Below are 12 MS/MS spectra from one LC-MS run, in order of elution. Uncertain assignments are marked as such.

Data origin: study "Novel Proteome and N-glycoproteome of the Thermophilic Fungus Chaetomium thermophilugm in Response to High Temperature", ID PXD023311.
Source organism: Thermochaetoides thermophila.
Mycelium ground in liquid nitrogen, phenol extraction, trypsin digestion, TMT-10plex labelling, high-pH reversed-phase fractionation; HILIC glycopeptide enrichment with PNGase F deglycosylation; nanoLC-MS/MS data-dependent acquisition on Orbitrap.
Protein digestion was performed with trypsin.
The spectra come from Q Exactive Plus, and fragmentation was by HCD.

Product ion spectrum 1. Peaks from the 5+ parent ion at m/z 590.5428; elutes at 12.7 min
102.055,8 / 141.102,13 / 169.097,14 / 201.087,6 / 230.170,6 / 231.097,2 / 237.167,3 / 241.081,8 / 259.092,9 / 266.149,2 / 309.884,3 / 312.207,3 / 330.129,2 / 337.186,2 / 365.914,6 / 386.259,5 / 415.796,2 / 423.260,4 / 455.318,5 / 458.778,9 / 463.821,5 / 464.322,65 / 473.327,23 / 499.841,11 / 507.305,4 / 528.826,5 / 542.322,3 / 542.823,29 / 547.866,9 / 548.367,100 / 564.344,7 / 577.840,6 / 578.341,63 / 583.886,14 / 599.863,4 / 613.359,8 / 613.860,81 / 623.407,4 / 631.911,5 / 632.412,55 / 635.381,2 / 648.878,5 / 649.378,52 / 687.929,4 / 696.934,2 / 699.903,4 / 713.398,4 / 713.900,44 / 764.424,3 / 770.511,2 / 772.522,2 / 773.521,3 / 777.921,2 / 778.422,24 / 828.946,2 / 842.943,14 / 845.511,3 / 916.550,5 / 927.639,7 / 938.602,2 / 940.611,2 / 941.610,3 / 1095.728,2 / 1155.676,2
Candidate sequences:
#1 (tmt)-K(tmt)EEAPAAAAEEEPAPAPK(tmt)PK(tmt) at M+1 (confidence 99%)
Modifications: a TMT 6/10/11-plex tag on the N-terminus, a TMT 6/10/11-plex tag on K1, a TMT 6/10/11-plex tag on K18 and a TMT 6/10/11-plex tag on K20
Formula: C121[13C]16H223N27[15N]4O39
Neutral mass: 2947.678 Da (M+1 peak)
Explained peaks: imm(E) = 102.055; AP-28 internal = 141.102; AP internal = 169.097; EA internal = 201.087; tag ion = 230.170; EE-28 internal = 231.097; y2^2 = 237.167; EE-18 internal = 241.081; EE internal = 259.092; PAP internal = 266.149; y4^3 = 309.884; EEA internal = 330.129; PAPA internal = 337.186; y6^3 = 365.914; y3^2 = 415.796; b3^2 = 423.260; y2-18 = 455.318; b4^2 = 458.778; y4^2 = 464.322; y2 = 473.327; y5^2 = 499.841; b5^2 = 507.305; b6^2 = 542.823; y6^2 = 548.367; b7^2 = 578.341; y7^2 = 583.886; b8^2 = 613.860; PAPK(tmt) internal = 623.407; y8^2 = 632.412; b9^2 = 649.378; y9-18^2 = 687.929; y9^2 = 696.934; b10^2 = 713.900; b11^2 = 778.422; b12^2 = 842.943; b3 = 845.511; b4 = 916.550; y4 = 927.639; y6 = 1095.728; b7 = 1155.676

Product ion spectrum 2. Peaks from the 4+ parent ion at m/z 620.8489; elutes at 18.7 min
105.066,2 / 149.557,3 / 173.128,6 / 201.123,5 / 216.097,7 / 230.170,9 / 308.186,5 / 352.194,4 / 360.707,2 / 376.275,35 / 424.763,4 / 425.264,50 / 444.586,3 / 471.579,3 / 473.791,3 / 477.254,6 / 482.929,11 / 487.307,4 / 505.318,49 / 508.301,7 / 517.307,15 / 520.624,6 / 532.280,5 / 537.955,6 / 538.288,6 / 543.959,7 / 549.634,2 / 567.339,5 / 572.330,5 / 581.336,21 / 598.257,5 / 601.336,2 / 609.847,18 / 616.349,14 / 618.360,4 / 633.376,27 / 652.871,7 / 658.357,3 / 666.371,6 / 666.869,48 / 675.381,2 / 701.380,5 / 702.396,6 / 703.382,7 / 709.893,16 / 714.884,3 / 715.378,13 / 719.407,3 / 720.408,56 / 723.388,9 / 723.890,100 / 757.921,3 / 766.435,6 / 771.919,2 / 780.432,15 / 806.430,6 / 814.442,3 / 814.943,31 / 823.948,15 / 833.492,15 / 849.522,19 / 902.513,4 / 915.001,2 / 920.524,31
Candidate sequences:
#1 (tmt)-K(tmt)FDPSQGNNISLSQEK(tmt) at M+1 (confidence 99%)
Modifications: a TMT 6/10/11-plex tag on the N-terminus, a TMT 6/10/11-plex tag on K1 and a TMT 6/10/11-plex tag on K16
Formula: C100[13C]12H182N25[15N]3O34
Neutral mass: 2479.366 Da (M+1 peak)
Explained peaks: IS-28 internal = 173.128; IS internal = 201.123; SQ internal = 216.097; tag ion = 230.170; y3-18^2 = 308.186; y4-17^2 = 352.194; y4^2 = 360.707; y1 = 376.275; b3^2 = 425.264; b4^2 = 473.791; y2-18 = 487.307; y2 = 505.318; b5-18^2 = 508.301; b5^2 = 517.307; b6-18^2 = 572.330; b6^2 = 581.336; PSQGNN internal = 598.257; b7-17^2 = 601.336; b7^2 = 609.847; y3 = 633.376; b8-17^2 = 658.357; b8^2 = 666.869; y4-18 = 702.396; y4-17 = 703.382; b9-18^2 = 714.884; b9-17^2 = 715.378; y4 = 720.408; b9^2 = 723.890; b10-17^2 = 771.919; b10^2 = 780.432; b11-18^2 = 814.943; b11^2 = 823.948; y5 = 833.492; b3 = 849.522; y6-18 = 902.513; b13-18^2 = 915.001; y6 = 920.524

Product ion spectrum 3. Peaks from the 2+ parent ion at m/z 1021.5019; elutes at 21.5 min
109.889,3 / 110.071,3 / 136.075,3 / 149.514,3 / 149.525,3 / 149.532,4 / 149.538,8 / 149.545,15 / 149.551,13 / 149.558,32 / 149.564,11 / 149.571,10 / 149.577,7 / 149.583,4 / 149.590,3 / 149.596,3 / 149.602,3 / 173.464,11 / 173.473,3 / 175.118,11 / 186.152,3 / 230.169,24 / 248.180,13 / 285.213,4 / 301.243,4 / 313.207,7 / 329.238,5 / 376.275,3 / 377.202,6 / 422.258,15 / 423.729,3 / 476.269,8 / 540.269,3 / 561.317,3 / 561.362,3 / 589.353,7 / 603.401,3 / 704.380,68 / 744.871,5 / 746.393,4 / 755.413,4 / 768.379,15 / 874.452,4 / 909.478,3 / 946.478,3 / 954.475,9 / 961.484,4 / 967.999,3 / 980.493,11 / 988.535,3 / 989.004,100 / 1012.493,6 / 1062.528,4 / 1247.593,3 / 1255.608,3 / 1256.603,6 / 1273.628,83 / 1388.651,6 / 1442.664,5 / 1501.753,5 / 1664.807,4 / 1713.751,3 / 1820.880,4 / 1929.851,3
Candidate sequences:
#1 (tmt)-M(ox)YLDPNTQSANALAMR at M+1 (confidence 98%)
Modifications: a TMT 6/10/11-plex tag on the N-terminus and oxidation on M1
Formula: C83[13C]4H142N23[15N]O28S2
Neutral mass: 2040.989 Da (M+1 peak)
Explained peaks: imm(Y) = 136.075; y1 = 175.118; tag ion = 230.169; b1 = 377.202; b2-64 = 476.269; b2 = 540.269; y5 = 561.317; b3-64 = 589.353; b4-64 = 704.380; y7 = 746.393; b4 = 768.379; y9 = 961.484; prec-64^2 = 989.004; prec-17^2 = 1012.493; y10 = 1062.528; y12-18 = 1255.608; y12-17 = 1256.603; y12 = 1273.628; y13 = 1388.651; y14 = 1501.753; b13 = 1664.807

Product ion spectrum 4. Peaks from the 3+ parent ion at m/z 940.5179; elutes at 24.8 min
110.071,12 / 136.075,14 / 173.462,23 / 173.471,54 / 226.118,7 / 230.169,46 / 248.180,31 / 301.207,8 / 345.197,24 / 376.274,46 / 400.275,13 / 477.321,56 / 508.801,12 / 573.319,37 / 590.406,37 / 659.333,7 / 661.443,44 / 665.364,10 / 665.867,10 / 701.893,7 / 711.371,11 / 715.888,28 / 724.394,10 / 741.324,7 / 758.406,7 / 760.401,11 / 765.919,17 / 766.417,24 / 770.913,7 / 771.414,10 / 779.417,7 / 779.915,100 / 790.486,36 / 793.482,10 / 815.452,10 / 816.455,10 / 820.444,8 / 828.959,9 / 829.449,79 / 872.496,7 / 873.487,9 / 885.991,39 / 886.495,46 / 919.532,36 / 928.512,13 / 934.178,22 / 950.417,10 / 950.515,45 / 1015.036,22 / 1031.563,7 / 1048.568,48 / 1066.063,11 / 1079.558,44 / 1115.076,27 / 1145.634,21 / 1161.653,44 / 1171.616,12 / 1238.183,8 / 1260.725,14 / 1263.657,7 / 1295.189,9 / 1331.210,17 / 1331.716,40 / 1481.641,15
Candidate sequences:
#1 (tmt)-DQWK(tmt)EPSTQVIEEEAITK(tmt) at M+1 (confidence 99%)
Modifications: a TMT 6/10/11-plex tag on the N-terminus, a TMT 6/10/11-plex tag on K4 and a TMT 6/10/11-plex tag on K18
Formula: C117[13C]12H207N26[15N]3O40
Neutral mass: 2818.532 Da (M+1 peak)
Explained peaks: tag ion = 230.169; b1 = 345.197; y1 = 376.274; y2 = 477.321; b4^2 = 508.801; b5^2 = 573.319; y3 = 590.406; b3 = 659.333; y4 = 661.443; b7^2 = 665.364; b7^2 13C = 665.867; b8^2 = 715.888; b9-18^2 = 770.913; b9-18^2 13C = 771.414; b9^2 = 779.915; y5 = 790.486; b10-18^2 = 820.444; b10^2 = 829.449; b11^2 = 885.991; b11^2 13C = 886.495; y6 = 919.532; prec-18^3 = 934.178; b12^2 = 950.515; b13^2 = 1015.036; y7 = 1048.568; b14^2 = 1079.558; b15^2 = 1115.076; b5 = 1145.634; y8 = 1161.653; b16^2 = 1171.616; y9 = 1260.725

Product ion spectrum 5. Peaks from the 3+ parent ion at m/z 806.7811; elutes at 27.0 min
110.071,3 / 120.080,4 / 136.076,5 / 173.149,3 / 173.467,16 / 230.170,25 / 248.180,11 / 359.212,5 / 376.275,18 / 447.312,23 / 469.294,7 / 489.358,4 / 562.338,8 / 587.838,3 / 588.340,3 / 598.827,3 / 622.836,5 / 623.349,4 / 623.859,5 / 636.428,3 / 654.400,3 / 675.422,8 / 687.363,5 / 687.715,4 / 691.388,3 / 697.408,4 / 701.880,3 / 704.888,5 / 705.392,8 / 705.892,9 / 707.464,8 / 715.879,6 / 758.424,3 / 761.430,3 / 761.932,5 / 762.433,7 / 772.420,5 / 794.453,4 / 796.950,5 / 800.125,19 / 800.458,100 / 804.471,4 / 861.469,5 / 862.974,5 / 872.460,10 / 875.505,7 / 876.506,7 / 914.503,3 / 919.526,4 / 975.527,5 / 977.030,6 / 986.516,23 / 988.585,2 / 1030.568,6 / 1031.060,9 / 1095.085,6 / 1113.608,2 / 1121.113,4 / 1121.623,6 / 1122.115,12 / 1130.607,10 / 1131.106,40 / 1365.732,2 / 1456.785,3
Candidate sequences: not identified
Neutral mass: 2417.321 Da

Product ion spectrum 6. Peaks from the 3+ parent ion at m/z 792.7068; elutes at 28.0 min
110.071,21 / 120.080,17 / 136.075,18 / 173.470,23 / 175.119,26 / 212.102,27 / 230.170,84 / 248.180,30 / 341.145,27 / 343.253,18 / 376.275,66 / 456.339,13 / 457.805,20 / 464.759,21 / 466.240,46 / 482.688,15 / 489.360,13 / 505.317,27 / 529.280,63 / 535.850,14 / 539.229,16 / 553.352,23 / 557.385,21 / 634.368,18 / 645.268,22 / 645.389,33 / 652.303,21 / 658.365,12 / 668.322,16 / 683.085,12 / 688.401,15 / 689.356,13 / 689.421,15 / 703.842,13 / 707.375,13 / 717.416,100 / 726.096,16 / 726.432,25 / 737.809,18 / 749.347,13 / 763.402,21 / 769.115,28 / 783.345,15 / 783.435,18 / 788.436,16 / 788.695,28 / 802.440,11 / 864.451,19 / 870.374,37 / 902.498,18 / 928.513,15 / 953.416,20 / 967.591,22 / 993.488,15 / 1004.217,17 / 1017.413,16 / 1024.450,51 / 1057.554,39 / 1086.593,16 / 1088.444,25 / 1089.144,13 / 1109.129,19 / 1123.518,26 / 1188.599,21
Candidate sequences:
#1 (tmt)-IITC(cam)PNEMVAM(ox)SMADGYAR at M+1 (confidence 99%)
Modifications: a TMT 6/10/11-plex tag on the N-terminus, carbamidomethylation on C4 and oxidation on M11
Formula: C96[13C]4H164N25[15N]O32S4
Neutral mass: 2375.099 Da (M+1 peak)
Explained peaks: imm(Y) = 136.075; y1 = 175.119; tag ion = 230.170; PNE internal = 341.145; b1 = 343.253; b2 = 456.339; y4 = 466.240; b3 = 557.385; y6 = 652.303; a4 = 689.421; b4 = 717.416; y7 = 783.345; y8 = 870.374; b6 = 928.513; y9-64 = 953.416; y9 = 1017.413; y10-64 = 1024.450; b7 = 1057.554; y10 = 1088.444; y11-64 = 1123.518; b8 = 1188.599

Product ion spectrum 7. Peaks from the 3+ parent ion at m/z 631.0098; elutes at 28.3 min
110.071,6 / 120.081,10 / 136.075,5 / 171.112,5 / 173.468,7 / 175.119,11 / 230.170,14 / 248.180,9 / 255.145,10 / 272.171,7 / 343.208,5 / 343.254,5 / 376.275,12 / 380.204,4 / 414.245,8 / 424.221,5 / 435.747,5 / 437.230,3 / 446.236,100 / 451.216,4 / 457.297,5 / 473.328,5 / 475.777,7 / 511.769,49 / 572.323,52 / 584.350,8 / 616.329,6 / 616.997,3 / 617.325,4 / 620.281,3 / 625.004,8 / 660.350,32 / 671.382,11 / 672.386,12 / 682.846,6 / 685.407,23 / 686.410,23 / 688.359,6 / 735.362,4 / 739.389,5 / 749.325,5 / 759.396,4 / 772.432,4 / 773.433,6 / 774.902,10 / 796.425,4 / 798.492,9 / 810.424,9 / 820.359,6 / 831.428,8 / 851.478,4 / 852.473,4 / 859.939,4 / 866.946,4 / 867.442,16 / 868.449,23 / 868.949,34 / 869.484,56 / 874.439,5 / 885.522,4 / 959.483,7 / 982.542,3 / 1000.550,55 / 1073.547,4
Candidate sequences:
#1 (tmt)-LNDLLSDPTSGIAAPR and a sodium ion in place of a proton (+21.982 Da), position not fixed by the fragments (confidence 90%)
Neutral mass: 1890.008 Da
Explained peaks: y1 = 175.119; tag ion = 230.170; y2-17 = 255.145; y2 = 272.171; y3 = 343.208; b1 = 343.254; y4 = 414.245; LLSD(na) internal = 451.216; b2 = 457.297; b3 = 572.323; y6 = 584.350; prec-18^3 = 625.004; y13^2 = 660.350; y7 = 671.382; b4 = 685.407; y8 = 772.432; b5 = 798.492; y9-18 = 851.478; y9 = 869.484; b6 = 885.522

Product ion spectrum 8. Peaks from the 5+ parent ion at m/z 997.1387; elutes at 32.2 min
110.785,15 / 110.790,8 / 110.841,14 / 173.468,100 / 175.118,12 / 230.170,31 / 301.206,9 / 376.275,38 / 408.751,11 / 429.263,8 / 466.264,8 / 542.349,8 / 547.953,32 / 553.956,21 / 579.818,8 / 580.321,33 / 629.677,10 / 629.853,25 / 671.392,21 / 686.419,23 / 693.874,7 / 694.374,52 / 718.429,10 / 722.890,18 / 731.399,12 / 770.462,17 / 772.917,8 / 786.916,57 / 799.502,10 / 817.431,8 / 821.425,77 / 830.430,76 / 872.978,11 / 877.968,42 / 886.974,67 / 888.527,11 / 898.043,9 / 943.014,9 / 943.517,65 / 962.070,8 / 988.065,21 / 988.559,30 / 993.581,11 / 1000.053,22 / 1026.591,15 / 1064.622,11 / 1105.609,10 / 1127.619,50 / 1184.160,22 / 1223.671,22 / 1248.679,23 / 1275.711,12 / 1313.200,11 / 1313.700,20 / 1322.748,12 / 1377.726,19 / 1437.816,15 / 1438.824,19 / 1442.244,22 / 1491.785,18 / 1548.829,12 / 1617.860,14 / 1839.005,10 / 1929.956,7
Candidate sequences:
#1 (tmt)-K(tmt)NDDVEVEGQSLLLVEEEEISDEQK(tmt)PLYAGHIVAVIER at M+1 (confidence 99%)
Modifications: a TMT 6/10/11-plex tag on the N-terminus, a TMT 6/10/11-plex tag on K1 and a TMT 6/10/11-plex tag on K25
Formula: C211[13C]12H362N51[15N]3O73
Neutral mass: 4980.657 Da (M+1 peak)
Explained peaks: y1 = 175.118; tag ion = 230.170; b3^2 = 408.751; b4^2 = 466.264; b6^2 = 580.321; b7^2 = 629.853; y6 = 686.419; b8^2 = 694.374; b9^2 = 722.890; b10^2 = 786.916; y7 = 799.502; b11-18^2 = 821.425; b11^2 = 830.430; b12-18^2 = 877.968; b12^2 = 886.974; y14^2 = 898.043; b13^2 = 943.517; y15^2 = 962.070; y9 = 993.581; b14^2 = 1000.053; y16^2 = 1026.591; y10 = 1064.622; b16-17^2 = 1105.609; y18^2 = 1127.619; y19^2 = 1184.160; y20^2 = 1248.679; y21^2 = 1313.200; y21^2 13C = 1313.700; y12-18 = 1322.748; y22^2 = 1377.726; y13 = 1437.816; y13 13C = 1438.824; y23^2 = 1442.244; y24^2 = 1491.785

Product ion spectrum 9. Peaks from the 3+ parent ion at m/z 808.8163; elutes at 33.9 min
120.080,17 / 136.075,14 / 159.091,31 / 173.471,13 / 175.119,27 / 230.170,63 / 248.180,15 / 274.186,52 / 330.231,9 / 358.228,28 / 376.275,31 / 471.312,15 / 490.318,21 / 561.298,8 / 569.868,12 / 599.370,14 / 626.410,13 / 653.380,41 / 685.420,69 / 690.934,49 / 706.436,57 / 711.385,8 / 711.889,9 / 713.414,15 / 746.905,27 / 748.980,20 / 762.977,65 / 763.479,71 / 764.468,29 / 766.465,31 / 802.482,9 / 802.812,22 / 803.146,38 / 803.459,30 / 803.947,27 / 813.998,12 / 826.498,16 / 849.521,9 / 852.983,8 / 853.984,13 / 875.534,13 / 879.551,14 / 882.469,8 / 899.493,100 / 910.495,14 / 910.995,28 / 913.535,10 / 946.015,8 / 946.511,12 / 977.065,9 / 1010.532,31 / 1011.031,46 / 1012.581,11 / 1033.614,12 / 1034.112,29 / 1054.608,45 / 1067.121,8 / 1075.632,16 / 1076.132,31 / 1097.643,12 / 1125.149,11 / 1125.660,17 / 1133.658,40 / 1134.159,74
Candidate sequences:
#1 (tmt)-QLQNLLDK(tmt)IPQLASEVR at M+1 (confidence 99%)
Modifications: a TMT 6/10/11-plex tag on the N-terminus and a TMT 6/10/11-plex tag on K8
Formula: C102[13C]8H189N27[15N]2O31
Neutral mass: 2423.427 Da (M+1 peak)
Explained peaks: y1 = 175.119; tag ion = 230.170; y2 = 274.186; a1 = 330.231; b1 = 358.228; b2 = 471.312; y5 = 561.298; b3 = 599.370; y10^2 = 685.420; b8^2 = 706.436; b4 = 713.414; b9^2 = 762.977; b9^2 13C = 763.479; prec-18^3 = 802.482; prec-17^3 = 802.812; prec-17^3 13C = 803.146; b5 = 826.498; b11^2 = 875.534; y8-17 = 882.469; y8 = 899.493; y15^2 = 977.065; y9 = 1012.581; y16^2 = 1033.614; y16^2 13C = 1034.112; b7 = 1054.608; b15-17^2 = 1067.121; b15^2 = 1075.632; b15^2 13C = 1076.132

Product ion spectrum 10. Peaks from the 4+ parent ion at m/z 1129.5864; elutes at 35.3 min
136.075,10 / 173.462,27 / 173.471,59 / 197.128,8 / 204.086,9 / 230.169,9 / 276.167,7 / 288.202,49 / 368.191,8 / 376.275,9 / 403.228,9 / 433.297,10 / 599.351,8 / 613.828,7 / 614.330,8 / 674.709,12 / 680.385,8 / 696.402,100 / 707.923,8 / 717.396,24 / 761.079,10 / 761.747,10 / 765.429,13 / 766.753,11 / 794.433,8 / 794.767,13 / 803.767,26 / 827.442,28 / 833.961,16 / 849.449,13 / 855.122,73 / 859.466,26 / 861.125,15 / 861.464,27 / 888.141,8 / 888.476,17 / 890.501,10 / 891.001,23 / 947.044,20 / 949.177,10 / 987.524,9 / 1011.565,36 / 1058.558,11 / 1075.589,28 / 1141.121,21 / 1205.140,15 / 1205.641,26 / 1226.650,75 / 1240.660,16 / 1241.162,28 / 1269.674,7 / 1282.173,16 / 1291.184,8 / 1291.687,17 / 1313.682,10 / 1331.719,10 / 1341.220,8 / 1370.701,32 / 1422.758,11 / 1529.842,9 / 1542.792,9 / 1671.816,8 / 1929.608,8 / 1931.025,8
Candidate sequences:
#1 (tmt)-TK(tmt)EDLQQIDHILEQMQATVYETAGSPAAQYPPVDLR at M+1 (confidence 98%)
Modifications: a TMT 6/10/11-plex tag on the N-terminus and a TMT 6/10/11-plex tag on K2
Formula: C193[13C]8H319N49[15N]2O64S
Neutral mass: 4514.316 Da (M+1 peak)
Explained peaks: imm(Y) = 136.075; PV internal = 197.128; tag ion = 230.169; y2 = 288.202; PAAQ internal = 368.191; y3 = 403.228; y5 = 599.351; y11^2 = 613.828; y11^2 13C = 614.330; b13^3 = 674.709; y6 = 696.402; b8^2 = 707.923; b14^3 = 717.396; b15^3 = 761.079; b9^2 = 765.429; b16^3 = 803.767; b17^3 = 827.442; b10^2 = 833.961; y7 = 859.466; b18^3 = 861.125; b18^3 13C = 861.464; b11^2 = 890.501; b11^2 13C = 891.001; b12^2 = 947.044; y8 = 987.524; b13^2 = 1011.565; y9 = 1058.558; b14^2 = 1075.589; b15^2 = 1141.121; b16^2 = 1205.140; b16^2 13C = 1205.641; y11 = 1226.650; b17^2 = 1240.660; b17^2 13C = 1241.162; b18-18^2 = 1282.173; b18^2 = 1291.184; b18^2 13C = 1291.687; y12 = 1313.682; b19-18^2 = 1331.719; y13 = 1370.701; b9 = 1529.842; y15 = 1542.792; y16 = 1671.816

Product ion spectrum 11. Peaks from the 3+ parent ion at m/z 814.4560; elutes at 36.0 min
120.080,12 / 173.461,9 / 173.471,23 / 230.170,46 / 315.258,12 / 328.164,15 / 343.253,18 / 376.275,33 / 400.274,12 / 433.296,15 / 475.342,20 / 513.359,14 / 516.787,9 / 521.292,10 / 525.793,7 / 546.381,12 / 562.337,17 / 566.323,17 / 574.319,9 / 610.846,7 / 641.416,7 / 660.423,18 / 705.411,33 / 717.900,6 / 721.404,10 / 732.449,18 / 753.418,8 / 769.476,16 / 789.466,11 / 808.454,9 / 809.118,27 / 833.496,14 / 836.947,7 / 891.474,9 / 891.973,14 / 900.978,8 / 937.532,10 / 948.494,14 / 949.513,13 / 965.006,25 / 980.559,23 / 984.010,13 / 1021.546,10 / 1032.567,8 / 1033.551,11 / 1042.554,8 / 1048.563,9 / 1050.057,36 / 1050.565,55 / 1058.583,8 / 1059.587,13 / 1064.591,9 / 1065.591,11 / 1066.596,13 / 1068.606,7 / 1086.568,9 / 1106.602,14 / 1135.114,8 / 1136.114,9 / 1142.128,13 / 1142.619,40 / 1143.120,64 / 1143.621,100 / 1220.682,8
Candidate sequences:
#1 (tmt)-IGIGAQMTGLALGAFENAVK(tmt) with a sodium ion in place of a proton (+21.982 Da); the site is not settled (confidence 90%)
Neutral mass: 2440.346 Da
Explained peaks: imm(F) = 120.080; tag ion = 230.170; a1 = 315.258; b1 = 343.253; y1 = 376.275; b2 = 400.274; y2 = 475.342; b3 = 513.359; y3 = 546.381; b5 = 641.416; y4 = 660.423; b6 = 769.476; prec-18^3 = 808.454; y14^2 = 836.947; y15-18^2 = 891.973; y15^2 = 900.978; y17^2 = 965.006; y18^2 = 1021.546; y19^2 = 1050.057; y19^2 13C = 1050.565; b9 = 1058.583; y8 = 1086.568

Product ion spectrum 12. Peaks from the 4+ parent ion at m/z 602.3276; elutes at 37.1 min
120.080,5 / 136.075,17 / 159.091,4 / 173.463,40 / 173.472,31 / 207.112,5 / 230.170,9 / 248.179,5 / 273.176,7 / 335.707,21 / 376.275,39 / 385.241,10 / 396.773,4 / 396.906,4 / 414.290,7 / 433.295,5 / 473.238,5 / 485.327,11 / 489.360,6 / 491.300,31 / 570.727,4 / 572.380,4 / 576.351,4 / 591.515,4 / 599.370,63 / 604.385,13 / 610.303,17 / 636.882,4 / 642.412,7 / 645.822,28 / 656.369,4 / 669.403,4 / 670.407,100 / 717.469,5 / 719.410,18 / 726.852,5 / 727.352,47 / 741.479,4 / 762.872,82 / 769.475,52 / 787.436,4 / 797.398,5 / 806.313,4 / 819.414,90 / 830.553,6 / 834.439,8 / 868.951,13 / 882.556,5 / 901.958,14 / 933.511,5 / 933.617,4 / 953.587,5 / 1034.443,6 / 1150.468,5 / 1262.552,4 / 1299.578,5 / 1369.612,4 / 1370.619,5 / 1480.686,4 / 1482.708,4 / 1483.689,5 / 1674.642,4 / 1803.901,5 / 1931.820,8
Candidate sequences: no confident match
Neutral mass: 2405.281 Da